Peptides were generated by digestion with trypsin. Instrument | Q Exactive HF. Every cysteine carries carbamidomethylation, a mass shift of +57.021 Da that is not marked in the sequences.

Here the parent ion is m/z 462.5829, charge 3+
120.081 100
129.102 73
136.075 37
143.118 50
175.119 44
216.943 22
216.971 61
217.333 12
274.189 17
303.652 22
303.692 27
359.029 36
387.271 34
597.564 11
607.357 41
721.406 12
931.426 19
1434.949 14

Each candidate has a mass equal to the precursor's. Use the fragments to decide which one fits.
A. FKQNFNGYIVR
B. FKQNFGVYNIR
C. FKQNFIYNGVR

A, i.e. FKQNFNGYIVR.

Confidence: firm
Annotation: Imm-F = 120.08, Imm-Y = 136.08, y1 = 175.12, y2 = 274.19, y3 = 387.27, y5 = 607.36, y6 = 721.41